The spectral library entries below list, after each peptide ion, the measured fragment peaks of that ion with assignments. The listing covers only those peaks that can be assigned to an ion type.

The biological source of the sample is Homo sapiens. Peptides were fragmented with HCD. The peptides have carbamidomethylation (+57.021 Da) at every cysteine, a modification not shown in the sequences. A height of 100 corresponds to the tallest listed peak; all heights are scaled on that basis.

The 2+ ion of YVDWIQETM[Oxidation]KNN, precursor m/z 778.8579
101.072   9 <imm. Q>
136.076   68 <imm. Y>
159.092   16 <imm. W>
203.103   16 <internal ET-CO>
231.098   8 <internal ET>
235.144   100 <a2>
247.105   8 <y2>
263.139   37 <b2>
274.119   12 <internal DW-CO>
302.114   27 <internal DW>
375.198   17 <y3>
378.166   58 <b3>
401.180   11 <internal VDW>
522.230   9 <y4>
536.251   27 <a4>
564.244   27 <b4>
623.284   16 <y5>
677.332   15 <b5>
752.323   15 <y6>
862.383   8 <y7-H2O>
863.357   30 <y7-NH3>
880.379   25 <y7>
929.465   10 <y8-CH4SO>
976.435   9 <y8-NH3>
993.469   25 <y8>
1162.529   13 <y9-NH3>
1179.549   13 <y9>
1277.549   13 <y10-NH3>
1294.576   21 <y10>
Probability correct: 0.99

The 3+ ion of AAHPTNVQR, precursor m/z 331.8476
110.072   43 <imm. H>
112.088   3 <imm. R-NH3>
115.088   8 <a2>
143.083   4 <b2>
158.094   4 <y1-NH3>
175.120   32 <y1>
181.110   12 <internal AH-CO>
201.628   7 <y3²⁺>
209.105   65 <internal AH>
230.621   4 <b5-H2O²⁺>
235.121   14 <internal HP>
262.132   13 <b3-H2O>
280.142   51 <b3>
285.170   7 <y2-H2O>
286.153   33 <y2-NH3>
303.180   100 <y2>
349.188   6 <y6-NH3²⁺>
402.249   41 <y3>
417.717   4 <y7-NH3²⁺>
453.236   6 <y8-NH3²⁺>
460.234   13 <b5-H2O>
478.244   16 <b5>
499.266   7 <y4-NH3>
516.295   11 <y4>
564.293   5 <a6>
574.278   13 <b6-H2O>
592.288   27 <b6>
600.316   5 <y5-NH3>
617.342   5 <y5>
696.381   3 <y6-H2O>
697.368   46 <y6-NH3>
714.394   25 <y6>
Probability correct: 0.99

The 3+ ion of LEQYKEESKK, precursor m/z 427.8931
101.071   11 <imm. Q>
101.108   5 <imm. K>
102.055   16 <imm. E>
129.102   100 <y1-H2O>
130.086   28 <y1-NH3>
136.076   35 <imm. Y>
147.113   42 <y1>
215.139   64 <a2>
240.098   9 <internal EQ-H2O>
243.134   29 <b2>
258.108   9 <internal EQ>
275.209   2 <y2>
292.166   9 <internal YK>
301.664   2 <y5-H2O²⁺>
362.239   13 <y3>
421.890   2 <p-H2O³⁺>
447.236   2 <y7-H2O²⁺>
456.247   13 <y7²⁺>
473.272   3 <y4-H2O>
491.283   8 <y4>
511.270   47 <y8-H2O²⁺>
511.766   59 <y8-NH3²⁺>
520.273   12 <y8²⁺>
575.792   52 <y9-H2O²⁺>
584.795   40 <y9²⁺>
602.316   8 <y5-H2O>
620.322   16 <y5>
748.416   6 <y6>
911.474   6 <y7>
Probability correct: 0.99

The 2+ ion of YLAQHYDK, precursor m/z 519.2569
84.045   6 <imm. Q-NH3>
84.081   16 <imm. K-NH3>
86.097   39 <imm. L/I>
88.040   4 <imm. D>
101.071   3 <imm. Q>
110.072   9 <imm. H>
129.102   23 <y1-H2O>
130.086   9 <y1-NH3>
136.076   100 <imm. Y>
147.113   13 <y1>
249.159   69 <a2>
262.139   4 <y2>
277.155   15 <b2>
301.129   5 <internal HY>
337.161   8 <internal AQH>
381.184   5 <y6²⁺>
416.156   3 <internal HYD>
425.201   7 <y3>
437.724   8 <y7²⁺>
562.264   12 <y4>
690.318   5 <y5>
761.356   37 <y6>
874.447   7 <y7>
Probability correct: 0.99